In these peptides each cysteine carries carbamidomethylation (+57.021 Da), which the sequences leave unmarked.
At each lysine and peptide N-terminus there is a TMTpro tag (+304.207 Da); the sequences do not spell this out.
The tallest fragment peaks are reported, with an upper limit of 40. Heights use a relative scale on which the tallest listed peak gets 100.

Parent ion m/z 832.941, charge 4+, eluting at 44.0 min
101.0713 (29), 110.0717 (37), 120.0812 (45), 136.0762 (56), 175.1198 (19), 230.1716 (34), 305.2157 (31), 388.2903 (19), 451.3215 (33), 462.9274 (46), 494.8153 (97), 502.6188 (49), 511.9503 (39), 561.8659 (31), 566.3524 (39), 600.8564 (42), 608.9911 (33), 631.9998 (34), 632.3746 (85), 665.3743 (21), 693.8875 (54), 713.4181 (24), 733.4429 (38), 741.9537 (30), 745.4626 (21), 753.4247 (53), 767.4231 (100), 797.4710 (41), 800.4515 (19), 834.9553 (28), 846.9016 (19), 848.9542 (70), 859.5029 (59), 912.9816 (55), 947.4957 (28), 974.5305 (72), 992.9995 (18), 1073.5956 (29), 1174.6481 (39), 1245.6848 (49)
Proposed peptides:
1) HNKPDEGFYQCVATVDNLGTIVSR (0.99)
Elemental formula: C133[13C]14H232N36[15N]4O45S | Monoisotopic mass: 3327.7167 Da | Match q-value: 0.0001 | From protein: Neogenin (Neo1, P97798) | Observed mass: 3327.735 Da | Stretches of unproven order: H1-K3, P4-D5, G19-S23
Ion assignments: y1 175.1198, y6 632.3746, y7 745.4626, y8 859.5029, y9 974.5305, y10 1073.5956, y11 1174.6481, y12 1245.6848, b3^2 494.8153, b5^2 600.8564, b6^2 665.3743, b7^2 693.8875, b7^3 462.9274, b8^2 767.4231, b8^3 511.9503, b9^2 848.9542, b10^2 912.9816, b10^3 608.9911, b11^2 992.9995, Imm-Q 101.0713, Imm-H 110.0717, Imm-F 120.0812, Imm-Y 136.0762, whole tag 305.2157

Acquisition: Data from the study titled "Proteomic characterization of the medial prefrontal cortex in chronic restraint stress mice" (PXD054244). Species: Mus musculus. Recorded for this sample: material: medial prefrontal cortex. Digested with trypsin. The peptides were measured on Orbitrap Fusion Lumos.